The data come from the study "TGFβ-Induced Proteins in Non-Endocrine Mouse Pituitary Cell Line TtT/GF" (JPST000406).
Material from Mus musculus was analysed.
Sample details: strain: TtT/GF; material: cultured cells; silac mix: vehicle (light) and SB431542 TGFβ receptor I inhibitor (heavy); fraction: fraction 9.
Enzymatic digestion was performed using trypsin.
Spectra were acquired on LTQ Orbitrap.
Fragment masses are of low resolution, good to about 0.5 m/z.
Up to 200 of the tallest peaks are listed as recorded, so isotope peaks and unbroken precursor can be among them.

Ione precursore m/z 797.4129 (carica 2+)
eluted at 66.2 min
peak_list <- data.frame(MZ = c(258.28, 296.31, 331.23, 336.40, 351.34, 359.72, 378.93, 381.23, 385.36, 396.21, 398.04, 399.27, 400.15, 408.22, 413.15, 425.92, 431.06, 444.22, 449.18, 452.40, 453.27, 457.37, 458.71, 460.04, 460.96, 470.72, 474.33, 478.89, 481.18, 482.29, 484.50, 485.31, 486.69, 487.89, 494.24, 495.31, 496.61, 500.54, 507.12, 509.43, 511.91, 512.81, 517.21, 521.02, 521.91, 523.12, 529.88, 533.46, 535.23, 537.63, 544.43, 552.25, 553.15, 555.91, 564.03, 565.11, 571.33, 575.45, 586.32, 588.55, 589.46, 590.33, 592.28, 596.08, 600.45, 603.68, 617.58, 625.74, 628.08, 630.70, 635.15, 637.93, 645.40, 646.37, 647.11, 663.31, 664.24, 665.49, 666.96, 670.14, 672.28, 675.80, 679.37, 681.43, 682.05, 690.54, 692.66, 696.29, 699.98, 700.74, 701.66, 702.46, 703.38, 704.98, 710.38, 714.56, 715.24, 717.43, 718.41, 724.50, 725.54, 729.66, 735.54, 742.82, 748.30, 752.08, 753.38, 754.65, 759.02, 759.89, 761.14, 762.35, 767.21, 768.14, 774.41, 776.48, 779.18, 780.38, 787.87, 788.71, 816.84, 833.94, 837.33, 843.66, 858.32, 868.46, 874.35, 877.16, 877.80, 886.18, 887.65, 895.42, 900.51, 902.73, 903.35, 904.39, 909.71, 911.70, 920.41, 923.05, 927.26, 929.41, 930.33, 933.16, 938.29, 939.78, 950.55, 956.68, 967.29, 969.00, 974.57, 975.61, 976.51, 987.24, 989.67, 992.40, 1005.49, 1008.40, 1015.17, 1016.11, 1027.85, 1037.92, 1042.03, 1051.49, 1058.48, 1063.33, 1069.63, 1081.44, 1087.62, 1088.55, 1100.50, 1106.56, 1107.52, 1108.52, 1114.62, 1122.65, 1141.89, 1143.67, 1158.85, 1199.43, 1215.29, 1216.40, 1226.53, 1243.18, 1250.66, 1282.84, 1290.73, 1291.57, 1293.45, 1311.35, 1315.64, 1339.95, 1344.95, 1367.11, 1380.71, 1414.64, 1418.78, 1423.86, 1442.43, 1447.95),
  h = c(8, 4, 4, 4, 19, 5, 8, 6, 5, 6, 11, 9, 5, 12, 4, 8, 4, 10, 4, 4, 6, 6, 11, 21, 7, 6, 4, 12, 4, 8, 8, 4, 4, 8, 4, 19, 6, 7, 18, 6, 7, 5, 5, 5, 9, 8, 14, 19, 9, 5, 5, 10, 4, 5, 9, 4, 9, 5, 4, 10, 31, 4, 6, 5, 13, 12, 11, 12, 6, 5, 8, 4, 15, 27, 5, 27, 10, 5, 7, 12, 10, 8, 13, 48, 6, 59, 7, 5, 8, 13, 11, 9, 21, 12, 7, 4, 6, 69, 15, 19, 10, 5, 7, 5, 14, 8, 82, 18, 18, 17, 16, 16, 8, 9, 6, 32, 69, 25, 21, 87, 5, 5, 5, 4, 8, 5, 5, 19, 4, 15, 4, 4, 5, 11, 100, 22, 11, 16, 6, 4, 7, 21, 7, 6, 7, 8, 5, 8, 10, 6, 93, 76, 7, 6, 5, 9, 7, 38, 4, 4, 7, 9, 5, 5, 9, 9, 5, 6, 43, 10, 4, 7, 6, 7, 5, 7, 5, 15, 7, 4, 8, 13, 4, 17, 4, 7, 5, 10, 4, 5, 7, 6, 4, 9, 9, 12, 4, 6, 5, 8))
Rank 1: VDEYLAWQHTGLR[Label:13C(6)]
Assignment confidence: 98%
Modified residues: a heavy SILAC label on R13 | Chemical formula: C66[13C]6H106N20O21 | Calculated monoisotopic mass: 1592.8043 Da | Precursor error: +4.4 ppm | Backbone bonds with an ion: 8 of 12 | Organism: Mus musculus | Observed mass: 1592.811 Da | Order taken from the database: V1-D2, H9-T10, G11-R13
Matched peaks: 351.34 [y3], 507.12 [b4], 571.33 [y5-H2O], 589.46 [y5], 590.33 [y5 13C], 681.43 [y11-H2O++], 690.54 [y11++], 717.43 [y6], 718.41 [y6 13C], 788.71 [parent-H2O++], 903.35 [y7], 904.39 [y7 13C], 974.57 [y8], 1005.49 [b8], 1069.63 [y9-H2O], 1087.62 [y9], 1088.55 [y9 13C], 1226.53 [b10-NH3], 1250.66 [y10]